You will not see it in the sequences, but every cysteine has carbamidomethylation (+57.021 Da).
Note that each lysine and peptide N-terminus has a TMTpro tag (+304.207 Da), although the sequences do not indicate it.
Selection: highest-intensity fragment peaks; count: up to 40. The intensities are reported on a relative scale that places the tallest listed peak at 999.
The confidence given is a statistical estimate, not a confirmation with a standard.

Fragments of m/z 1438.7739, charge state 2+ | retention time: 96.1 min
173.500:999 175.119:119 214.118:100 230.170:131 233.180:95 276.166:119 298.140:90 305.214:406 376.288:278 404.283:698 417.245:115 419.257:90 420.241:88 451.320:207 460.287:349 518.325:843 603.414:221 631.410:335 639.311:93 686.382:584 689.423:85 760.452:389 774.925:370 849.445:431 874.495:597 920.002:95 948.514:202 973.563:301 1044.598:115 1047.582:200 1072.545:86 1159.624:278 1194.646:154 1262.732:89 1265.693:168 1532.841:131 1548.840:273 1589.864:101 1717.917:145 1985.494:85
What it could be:
1) VNIENVADQGPGIAFVVYPEALTR, 0.99
Share of listed intensity explained: 72%
Protein: Sodium- and chloride-dependent glycine transporter 2 (Slc6a5, P58295)
Precursor neutral mass: 2875.533 Da
Order not shown by the fragments: P11-I13, P19-E20, A21-L22
Peak identities:
173.500 999 n/a
175.119 119 y1
214.118 100 internal NV
230.170 131 n/a
233.180 95 n/a
276.166 119 y2
298.140 90 internal PEA
305.214 406 tag ion
376.288 278 a1
404.283 698 b1
417.245 115 n/a
419.257 90 n/a
420.241 88 n/a
451.320 207 n/a
460.287 349 y4
518.325 843 b2
603.414 221 a3
631.410 335 b3
639.311 93 n/a
686.382 584 y6
689.423 85 n/a
760.452 389 b4
774.925 370 n/a
849.445 431 y7
874.495 597 b5
920.002 95 n/a
948.514 202 y8
973.563 301 b6
1044.598 115 b7
1047.582 200 y9
1072.545 86 n/a
1159.624 278 b8
1194.646 154 y10
1262.732 89 n/a
1265.693 168 y11
1532.841 131 y14
1548.840 273 n/a
1589.864 101 y15
1717.917 145 y16
1985.494 85 n/a

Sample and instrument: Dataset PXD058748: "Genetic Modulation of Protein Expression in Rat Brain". Source species: Rattus norvegicus. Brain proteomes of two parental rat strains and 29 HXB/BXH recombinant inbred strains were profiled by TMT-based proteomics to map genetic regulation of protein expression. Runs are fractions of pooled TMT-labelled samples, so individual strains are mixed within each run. Sample details: material: whole brain. The digesting enzyme was trypsin. The fragmentation method was HCD, and the measurements were made on Orbitrap Fusion.